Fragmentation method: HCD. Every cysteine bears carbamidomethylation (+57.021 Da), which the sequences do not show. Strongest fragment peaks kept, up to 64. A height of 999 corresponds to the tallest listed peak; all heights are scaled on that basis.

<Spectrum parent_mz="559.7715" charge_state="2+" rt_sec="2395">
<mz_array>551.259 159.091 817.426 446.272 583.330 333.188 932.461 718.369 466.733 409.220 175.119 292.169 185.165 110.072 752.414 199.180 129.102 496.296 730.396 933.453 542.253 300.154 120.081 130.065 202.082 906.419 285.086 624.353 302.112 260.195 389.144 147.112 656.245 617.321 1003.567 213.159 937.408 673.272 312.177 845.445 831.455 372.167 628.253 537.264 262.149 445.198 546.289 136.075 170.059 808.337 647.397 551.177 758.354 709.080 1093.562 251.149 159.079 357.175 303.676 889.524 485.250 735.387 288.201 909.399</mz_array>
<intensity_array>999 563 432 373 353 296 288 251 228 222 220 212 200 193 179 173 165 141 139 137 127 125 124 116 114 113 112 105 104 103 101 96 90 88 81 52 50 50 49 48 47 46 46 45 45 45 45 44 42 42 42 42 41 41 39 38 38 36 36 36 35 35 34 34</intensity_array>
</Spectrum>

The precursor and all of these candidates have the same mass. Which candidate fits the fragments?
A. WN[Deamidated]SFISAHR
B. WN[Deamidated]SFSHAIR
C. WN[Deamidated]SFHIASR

C, that is, WN[Deamidated]SFHIASR. Matched b and y ions: 11 for A, 12 for B and 14 for C.

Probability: 99%
Labelled peaks: immonium H at 110.072 | immonium F at 120.081 | immonium W at 159.091 | y1 at 175.119 | int(HI) at 251.149 | y2 at 262.149 | b2-NH3 at 285.086 | y5^2 at 292.169 | b2 at 302.112 | y3 at 333.188 | int(SFH) at 372.167 | b3 at 389.144 | y7^2 at 409.220 | y4 at 446.272 | y8^2 at 466.733 | int(SFHI) at 485.250 | p-NH3^2 at 551.259 | y5 at 583.330 | b5-NH3 at 656.245 | b5 at 673.272 | y6 at 730.396 | y7 at 817.426 | y8 at 932.461